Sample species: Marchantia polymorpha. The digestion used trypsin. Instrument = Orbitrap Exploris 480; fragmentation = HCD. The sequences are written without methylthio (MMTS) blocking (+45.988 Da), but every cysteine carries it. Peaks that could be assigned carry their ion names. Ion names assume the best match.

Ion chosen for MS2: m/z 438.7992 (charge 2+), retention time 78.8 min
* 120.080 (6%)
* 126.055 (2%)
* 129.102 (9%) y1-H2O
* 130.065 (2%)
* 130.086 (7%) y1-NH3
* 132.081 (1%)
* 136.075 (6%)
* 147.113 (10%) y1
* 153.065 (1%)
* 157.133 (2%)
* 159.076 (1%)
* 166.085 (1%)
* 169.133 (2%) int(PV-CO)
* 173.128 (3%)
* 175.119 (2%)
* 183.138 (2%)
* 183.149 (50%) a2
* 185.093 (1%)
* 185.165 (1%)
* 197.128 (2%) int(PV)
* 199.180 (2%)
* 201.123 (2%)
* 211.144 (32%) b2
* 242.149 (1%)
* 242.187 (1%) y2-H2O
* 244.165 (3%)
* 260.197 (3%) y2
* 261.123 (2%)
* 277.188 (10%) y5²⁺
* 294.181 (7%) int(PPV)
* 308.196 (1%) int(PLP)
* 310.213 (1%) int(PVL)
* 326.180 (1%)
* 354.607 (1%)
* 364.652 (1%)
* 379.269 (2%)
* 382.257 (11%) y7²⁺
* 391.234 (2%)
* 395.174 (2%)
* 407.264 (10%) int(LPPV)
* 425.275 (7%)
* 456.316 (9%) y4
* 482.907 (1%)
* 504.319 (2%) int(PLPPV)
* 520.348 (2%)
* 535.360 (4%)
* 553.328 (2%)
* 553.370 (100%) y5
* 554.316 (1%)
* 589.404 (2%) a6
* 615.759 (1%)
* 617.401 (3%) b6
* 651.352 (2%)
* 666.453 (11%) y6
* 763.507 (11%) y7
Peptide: IPLPPVLK [confident]
Mods: none; Mass error: -0.7 ppm; Backbone bonds with an ion: 6 of 7; Protein: MRG domain-containing protein (AXG93_2646s1010, A0A176W4R8); Protein positions: 169-176